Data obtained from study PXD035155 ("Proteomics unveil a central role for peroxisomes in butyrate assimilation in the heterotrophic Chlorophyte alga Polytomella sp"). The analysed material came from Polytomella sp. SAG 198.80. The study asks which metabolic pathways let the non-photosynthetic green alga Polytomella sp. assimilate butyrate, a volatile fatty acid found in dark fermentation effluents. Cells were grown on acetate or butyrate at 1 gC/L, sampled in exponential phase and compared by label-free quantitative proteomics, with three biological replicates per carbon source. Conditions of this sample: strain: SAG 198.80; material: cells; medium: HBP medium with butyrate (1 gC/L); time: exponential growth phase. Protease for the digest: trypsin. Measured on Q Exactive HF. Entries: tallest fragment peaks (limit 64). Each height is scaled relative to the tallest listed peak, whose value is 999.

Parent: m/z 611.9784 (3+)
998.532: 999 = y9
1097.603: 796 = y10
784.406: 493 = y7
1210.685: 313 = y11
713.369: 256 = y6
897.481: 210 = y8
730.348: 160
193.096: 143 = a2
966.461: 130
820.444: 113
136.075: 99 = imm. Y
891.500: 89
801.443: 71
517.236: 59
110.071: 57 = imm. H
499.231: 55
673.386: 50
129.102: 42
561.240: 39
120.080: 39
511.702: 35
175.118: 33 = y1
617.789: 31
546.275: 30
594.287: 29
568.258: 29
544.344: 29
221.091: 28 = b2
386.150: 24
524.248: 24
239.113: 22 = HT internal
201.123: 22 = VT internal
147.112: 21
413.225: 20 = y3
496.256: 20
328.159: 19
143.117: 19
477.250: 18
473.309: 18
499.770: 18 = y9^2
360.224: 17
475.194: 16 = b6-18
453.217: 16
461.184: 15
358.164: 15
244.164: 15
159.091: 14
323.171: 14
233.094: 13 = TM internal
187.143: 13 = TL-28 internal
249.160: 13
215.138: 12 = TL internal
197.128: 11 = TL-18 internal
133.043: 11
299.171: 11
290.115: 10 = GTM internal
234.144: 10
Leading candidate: GYGGGTMLVTLATAQHTR (99%)
Molecular formula: C78H128N24O25S
Theoretical neutral mass: 1832.9203 Da
Precursor mass error: -3.8 ppm
Share of listed intensity explained: 73%
Protein match: MalT-like TPR region domain-containing protein (PPAR00522_LOCUS16851, A0A7S0YML5)
Neutral mass: 1832.913 Da
Stretches of unproven order: G1-Y2, G3-M7, T13-Q15, H16-T17